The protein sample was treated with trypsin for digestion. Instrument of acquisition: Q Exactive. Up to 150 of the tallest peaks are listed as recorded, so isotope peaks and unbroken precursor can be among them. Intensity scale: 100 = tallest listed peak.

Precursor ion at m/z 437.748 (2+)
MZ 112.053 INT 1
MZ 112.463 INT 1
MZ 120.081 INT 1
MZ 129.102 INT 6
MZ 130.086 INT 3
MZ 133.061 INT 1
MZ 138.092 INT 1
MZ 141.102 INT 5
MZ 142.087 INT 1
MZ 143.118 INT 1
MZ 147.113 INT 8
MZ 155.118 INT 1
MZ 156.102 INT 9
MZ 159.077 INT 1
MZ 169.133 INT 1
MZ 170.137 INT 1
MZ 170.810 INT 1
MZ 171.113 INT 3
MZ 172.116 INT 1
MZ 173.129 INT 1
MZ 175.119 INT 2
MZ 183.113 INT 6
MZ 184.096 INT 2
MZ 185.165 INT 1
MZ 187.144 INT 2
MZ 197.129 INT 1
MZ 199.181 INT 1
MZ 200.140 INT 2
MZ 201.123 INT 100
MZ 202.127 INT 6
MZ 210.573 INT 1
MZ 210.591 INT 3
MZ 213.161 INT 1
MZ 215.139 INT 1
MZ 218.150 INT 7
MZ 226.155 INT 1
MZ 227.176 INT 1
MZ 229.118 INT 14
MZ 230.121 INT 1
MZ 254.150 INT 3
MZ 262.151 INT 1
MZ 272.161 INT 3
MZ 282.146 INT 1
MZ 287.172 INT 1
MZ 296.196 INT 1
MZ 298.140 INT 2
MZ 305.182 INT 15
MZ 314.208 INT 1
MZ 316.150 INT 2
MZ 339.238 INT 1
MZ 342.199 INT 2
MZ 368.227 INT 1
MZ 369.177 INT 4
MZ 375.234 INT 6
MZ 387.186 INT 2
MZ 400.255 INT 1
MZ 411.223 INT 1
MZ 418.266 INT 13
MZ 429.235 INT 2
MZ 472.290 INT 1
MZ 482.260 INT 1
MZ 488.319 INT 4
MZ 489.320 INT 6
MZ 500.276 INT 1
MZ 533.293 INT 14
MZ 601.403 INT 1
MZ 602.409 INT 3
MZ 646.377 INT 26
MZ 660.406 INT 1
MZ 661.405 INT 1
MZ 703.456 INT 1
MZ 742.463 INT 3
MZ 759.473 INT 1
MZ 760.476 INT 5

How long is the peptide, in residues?
8 residues in total.

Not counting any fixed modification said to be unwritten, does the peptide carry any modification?
Modifications to report: none.

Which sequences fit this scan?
{"DIIDISAK": 0.99}

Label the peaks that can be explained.
a2 = 201.123, y6 = 646.377, y3 = 305.182, b2 = 229.118, y5 = 533.293, y4 = 418.266, y1 = 147.113, y2 = 218.150, a2 isotope = 202.127, y1-H2O = 129.102, ISA-H2O internal = 254.150, y1-NH3 = 130.086, ISA internal = 272.161, DIS internal = 316.150, DIS-H2O internal = 298.140, p-NH3^2+ = 429.235, y2-H2O = 200.140, b3 = 342.199, DISA internal = 387.186, II-CO internal = 199.181, SA internal = 159.077, y3-H2O = 287.172, II internal = 227.176, b2 isotope = 230.121, y4-H2O = 400.255, a3 = 314.208

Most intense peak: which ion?
m/z 201.123 is assigned as a2, that is, the first 2 residues (DI), charge 1+, minus CO.

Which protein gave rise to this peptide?
Anti-sigma-B factor antagonist (rsbV, P17903), residues 96 to 103.

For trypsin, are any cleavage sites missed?
No missed cleavages.